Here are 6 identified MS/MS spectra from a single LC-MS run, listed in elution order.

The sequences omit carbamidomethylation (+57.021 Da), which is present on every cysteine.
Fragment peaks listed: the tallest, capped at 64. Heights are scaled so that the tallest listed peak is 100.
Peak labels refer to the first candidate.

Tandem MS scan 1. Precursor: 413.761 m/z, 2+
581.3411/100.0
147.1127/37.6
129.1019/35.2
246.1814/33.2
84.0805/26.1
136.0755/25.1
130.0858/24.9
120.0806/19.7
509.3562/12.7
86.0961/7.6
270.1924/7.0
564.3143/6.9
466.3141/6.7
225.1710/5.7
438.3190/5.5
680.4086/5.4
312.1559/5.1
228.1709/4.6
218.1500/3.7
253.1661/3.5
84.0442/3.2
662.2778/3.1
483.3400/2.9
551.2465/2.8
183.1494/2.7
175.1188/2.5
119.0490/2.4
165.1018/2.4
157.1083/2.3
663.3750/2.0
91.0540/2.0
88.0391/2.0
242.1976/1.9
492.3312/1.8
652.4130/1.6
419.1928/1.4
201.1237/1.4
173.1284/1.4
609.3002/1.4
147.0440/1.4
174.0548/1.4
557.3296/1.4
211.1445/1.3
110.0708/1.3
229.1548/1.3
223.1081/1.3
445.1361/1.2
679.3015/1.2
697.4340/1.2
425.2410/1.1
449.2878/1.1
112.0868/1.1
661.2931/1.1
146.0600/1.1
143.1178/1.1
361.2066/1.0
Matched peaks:
147.1127: y1 +K
246.1814: y2 +V
361.2066: y3 +D
557.3296: y5 +PV
270.1924: b2 +RL
466.3141: b4 +PV
581.3411: b5 +D
680.4086: b6 +V
129.1019: y1-H2O
130.0858: y1-NH3
228.1709: y2-H2O
229.1548: y2-NH3
253.1661: b2-NH3
449.2878: b4-NH3
564.3143: b5-NH3
242.1976: a2
438.3190: a4
652.4130: a6
183.1494: int(LP-CO)
211.1445: int(LP)
312.1559: int(PVD)
425.2410: int(LPVD)
84.0805: K-NH3 immonium
86.0961: L/I immonium
88.0391: D immonium
112.0868: R-NH3 immonium
Peptide call: RLPVDVK (99%)
Molecular formula: C37H67N11O10; Taxon: Pisum sativum

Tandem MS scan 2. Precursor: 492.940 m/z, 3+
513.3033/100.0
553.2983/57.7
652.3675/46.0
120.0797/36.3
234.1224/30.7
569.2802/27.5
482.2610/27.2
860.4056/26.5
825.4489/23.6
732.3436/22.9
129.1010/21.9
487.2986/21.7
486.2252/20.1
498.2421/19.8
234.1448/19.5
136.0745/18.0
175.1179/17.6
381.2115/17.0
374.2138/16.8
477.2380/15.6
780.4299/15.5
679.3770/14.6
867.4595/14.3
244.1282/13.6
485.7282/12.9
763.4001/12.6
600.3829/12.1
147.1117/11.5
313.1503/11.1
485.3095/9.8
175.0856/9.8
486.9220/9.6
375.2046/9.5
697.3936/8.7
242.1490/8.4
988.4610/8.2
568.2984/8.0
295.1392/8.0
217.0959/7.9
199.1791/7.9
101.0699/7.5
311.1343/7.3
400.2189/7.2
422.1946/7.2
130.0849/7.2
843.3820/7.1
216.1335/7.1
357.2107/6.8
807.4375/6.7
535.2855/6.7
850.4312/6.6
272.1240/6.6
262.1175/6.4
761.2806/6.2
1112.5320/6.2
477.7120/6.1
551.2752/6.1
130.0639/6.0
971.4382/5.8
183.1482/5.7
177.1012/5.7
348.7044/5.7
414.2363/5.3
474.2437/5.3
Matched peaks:
147.1117: y1 +K
234.1448: y2 +S
381.2115: y3 +F
482.2610: y4 +T
553.2983: y5 +A
652.3675: y6 +V
780.4299: y7 +Q
867.4595: y8 +S
244.1282: b2 +KD
400.2189: b4 +VG
513.3033: b5 +L
697.3936: b7 +PS
825.4489: b8 +Q
129.1010: y1-H2O
130.0849: y1-NH3
535.2855: y5-H2O
763.4001: y7-NH3
850.4312: y8-NH3
474.2437: y9-NH3^2
679.3770: b7-H2O
807.4375: b8-H2O
216.1335: a2
485.3095: a5
272.1240: int(DVG)
295.1392: int(PSQ-H2O)
313.1503: int(PSQ)
101.0699: Q immonium
120.0797: F immonium
Peptide call: KDVGLPSQVATFSK (99%)
Molecular formula: C66H109N17O21; Taxon: Pisum sativum
Probable co-eluting peptide: NFLLQQYAGHER/3 at m/z 492.58, with y1 175.1179, b2 262.1175, b3 375.2046, y4 498.2421, y5 569.2802, y6 732.3436, y7 860.4056, y8 988.4610

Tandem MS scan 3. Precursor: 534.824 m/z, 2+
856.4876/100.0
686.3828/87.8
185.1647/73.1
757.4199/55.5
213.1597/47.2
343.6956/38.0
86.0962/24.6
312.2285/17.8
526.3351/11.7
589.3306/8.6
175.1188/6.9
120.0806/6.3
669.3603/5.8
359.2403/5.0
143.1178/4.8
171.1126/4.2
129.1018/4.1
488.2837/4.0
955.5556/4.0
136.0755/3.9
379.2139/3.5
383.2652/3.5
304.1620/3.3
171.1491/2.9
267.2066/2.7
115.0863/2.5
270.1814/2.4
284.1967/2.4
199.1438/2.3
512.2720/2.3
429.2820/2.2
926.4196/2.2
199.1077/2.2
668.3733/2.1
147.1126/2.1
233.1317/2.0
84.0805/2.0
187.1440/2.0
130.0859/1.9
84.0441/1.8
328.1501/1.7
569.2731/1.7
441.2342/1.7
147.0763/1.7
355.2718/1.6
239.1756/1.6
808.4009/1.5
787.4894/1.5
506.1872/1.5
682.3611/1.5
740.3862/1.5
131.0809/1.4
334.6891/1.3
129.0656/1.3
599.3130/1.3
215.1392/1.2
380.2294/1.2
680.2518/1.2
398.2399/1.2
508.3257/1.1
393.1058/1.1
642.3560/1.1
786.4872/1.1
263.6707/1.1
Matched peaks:
175.1188: y1 +R
359.2403: y3 +LA
488.2837: y4 +E
589.3306: y5 +T
686.3828: y6 +P
343.6956: y6^2
757.4199: y7 +A
379.2139: y7^2
856.4876: y8 +V
955.5556: y9 +V
213.1597: b2 +LV
312.2285: b3 +V
383.2652: b4 +A
668.3733: y6-H2O
669.3603: y6-NH3
334.6891: y6-H2O^2
185.1647: a2
355.2718: a4
143.1178: int(VA-CO)
171.1126: int(VA)
171.1491: int(VV-CO)
199.1077: int(PT)
199.1438: int(VV)
270.1814: int(VVA)
328.1501: int(PTE)
441.2342: int(PTEL)
512.2720: int(PTELA)
84.0441: E-H2O immonium
86.0962: L/I immonium
Peptide call: LVVAPTELAR (99%)
Molecular formula: C48H85N13O14; Taxon: Pisum sativum

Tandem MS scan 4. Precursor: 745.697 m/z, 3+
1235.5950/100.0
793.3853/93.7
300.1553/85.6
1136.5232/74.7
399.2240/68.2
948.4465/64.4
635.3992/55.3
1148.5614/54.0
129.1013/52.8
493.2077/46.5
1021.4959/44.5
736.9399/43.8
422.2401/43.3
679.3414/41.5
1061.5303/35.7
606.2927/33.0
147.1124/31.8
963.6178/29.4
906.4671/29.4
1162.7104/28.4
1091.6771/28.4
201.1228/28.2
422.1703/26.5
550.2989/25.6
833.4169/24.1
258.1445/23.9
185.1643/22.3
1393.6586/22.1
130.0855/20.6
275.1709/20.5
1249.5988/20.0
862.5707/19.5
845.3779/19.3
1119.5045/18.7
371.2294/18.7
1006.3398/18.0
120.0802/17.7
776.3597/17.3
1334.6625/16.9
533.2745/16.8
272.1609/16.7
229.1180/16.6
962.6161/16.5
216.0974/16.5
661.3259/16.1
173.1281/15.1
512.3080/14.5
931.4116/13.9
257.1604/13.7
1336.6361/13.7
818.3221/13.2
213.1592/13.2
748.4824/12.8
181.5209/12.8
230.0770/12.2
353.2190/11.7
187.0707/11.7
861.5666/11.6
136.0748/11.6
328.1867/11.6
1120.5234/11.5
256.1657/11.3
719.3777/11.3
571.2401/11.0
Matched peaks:
147.1124: y1 +K
275.1709: y2 +Q
422.2401: y3 +F
550.2989: y4 +Q
679.3414: y5 +E
793.3853: y6 +N
906.4671: y7 +L
1021.4959: y8 +D
1136.5232: y9 +D
1249.5988: y10 +L
1336.6361: y11 +S
1393.6586: y12 +G
187.0707: b2 +AD
300.1553: b3 +I
399.2240: b4 +V
512.3080: b5 +I
129.1013: y1-H2O
130.0855: y1-NH3
257.1604: y2-H2O
258.1445: y2-NH3
533.2745: y4-NH3
661.3259: y5-H2O
776.3597: y6-NH3
1119.5045: y9-NH3
272.1609: a3
371.2294: a4
173.1281: int(SL-CO)
185.1643: int(IV-CO)
201.1228: int(SL)
213.1592: int(IV)
216.0974: int(NT)
229.1180: int(DI)
230.0770: int(DN)
328.1867: int(DIV)
120.0802: F immonium
Peptide call: ADIVIDNTGSLDDLNEQFQK (99%)
Molecular formula: C95H151N25O37; Taxon: Pisum sativum

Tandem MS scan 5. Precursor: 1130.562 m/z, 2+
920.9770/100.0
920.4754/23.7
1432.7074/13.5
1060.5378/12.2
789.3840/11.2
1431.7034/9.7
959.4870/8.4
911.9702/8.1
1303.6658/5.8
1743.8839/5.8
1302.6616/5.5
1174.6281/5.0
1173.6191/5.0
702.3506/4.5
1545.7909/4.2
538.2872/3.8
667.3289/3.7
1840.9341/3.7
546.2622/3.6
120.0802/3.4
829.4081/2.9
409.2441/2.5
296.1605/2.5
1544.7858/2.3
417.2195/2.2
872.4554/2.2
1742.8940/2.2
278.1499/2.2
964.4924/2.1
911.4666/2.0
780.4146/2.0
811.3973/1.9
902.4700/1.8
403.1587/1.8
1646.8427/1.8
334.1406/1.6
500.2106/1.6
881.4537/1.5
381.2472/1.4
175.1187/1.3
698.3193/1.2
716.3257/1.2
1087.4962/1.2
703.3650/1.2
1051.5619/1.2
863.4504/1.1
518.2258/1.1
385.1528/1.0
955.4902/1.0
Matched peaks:
175.1187: y1 +R
417.2195: y3 +QN
546.2622: y4 +E
702.3506: y6 +GV
789.3840: y7 +S
902.4700: y8 +I
959.4870: y9 +G
1060.5378: y10 +T
1173.6191: y11 +I
1302.6616: y12 +E
1431.7034: y13 +E
1544.7858: y14 +I
1742.8940: y16 +PT
920.4754: y17^2 +P
334.1406: b3 +EGF
518.2258: b5 +SP
716.3257: b7 +PT
829.4081: b8 +I
1087.4962: b10 +EE
911.4666: y17-H2O^2
911.9702: y17-NH3^2
403.1587: b4-H2O
500.2106: b5-H2O
698.3193: b7-H2O
811.3973: b8-H2O
278.1499: int(PPT-H2O)
296.1605: int(PPT)
409.2441: int(PPTI)
538.2872: int(PPTIE)
667.3289: int(PPTIEE)
120.0802: F immonium
1174.6281: y11+i
1303.6658: y12+i
1432.7074: y13+i
1545.7909: y14+i
Peptide call: EGFSPPTIEEITGISGVEQNR (99%)
Molecular formula: C97H154N26O36; Taxon: Pisum sativum

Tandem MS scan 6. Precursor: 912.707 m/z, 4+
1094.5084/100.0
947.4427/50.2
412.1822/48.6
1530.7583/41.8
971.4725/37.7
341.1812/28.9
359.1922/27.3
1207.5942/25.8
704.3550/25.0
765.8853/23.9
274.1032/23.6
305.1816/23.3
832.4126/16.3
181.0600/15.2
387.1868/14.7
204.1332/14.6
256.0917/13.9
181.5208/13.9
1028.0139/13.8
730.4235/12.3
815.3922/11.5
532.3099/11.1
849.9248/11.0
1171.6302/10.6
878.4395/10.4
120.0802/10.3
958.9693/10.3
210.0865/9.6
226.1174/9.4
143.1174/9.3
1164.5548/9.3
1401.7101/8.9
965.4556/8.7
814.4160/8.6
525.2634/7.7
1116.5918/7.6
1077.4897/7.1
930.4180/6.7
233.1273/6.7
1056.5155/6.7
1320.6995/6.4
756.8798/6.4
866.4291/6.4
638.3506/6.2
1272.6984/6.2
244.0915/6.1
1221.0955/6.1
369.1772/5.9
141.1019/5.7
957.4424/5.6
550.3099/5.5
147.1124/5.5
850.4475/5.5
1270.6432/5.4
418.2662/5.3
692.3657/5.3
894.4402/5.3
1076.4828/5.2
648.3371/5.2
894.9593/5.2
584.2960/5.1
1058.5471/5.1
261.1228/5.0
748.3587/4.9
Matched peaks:
147.1124: y1 +K
204.1332: y2 +G
305.1816: y3 +T
418.2662: y4 +I
532.3099: y5 +N
704.3550: y7 +GD
832.4126: y8 +Q
947.4427: y9 +D
1094.5084: y10 +F
1207.5942: y11 +I
866.4291: y17^2
274.1032: b3 +ESG
387.1868: b4 +I
748.3587: b7 +PYT
1116.5918: b10 +IVR
894.4402: b16^2
958.9693: b17^2 +E
1164.5548: b22^2
1221.0955: b23^2 +L
814.4160: y8-H2O
815.3922: y8-NH3
930.4180: y9-NH3
1076.4828: y10-H2O
1077.4897: y10-NH3
256.0917: b3-H2O
369.1772: b4-H2O
359.1922: a4
226.1174: int(PAG)
233.1273: int(PY-CO)
244.0915: int(DQ)
261.1228: int(PY)
412.1822: int(PAGAD)
525.2634: int(PAGADL)
730.4235: int(PYTIVR)
120.0802: F immonium
Peptide call: ESGIPYTIVRPCALTEEPAGADLIFDQGDNITGK (99%)
Molecular formula: C159H251N41O55S

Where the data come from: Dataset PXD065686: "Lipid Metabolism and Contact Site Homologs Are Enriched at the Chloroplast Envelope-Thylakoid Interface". Sample: Lathyrus oleraceus. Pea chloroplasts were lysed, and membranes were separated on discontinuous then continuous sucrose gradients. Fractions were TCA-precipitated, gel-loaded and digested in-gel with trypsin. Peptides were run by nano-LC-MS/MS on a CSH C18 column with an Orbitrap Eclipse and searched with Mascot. Digestion: trypsin. Acquired on Orbitrap Eclipse.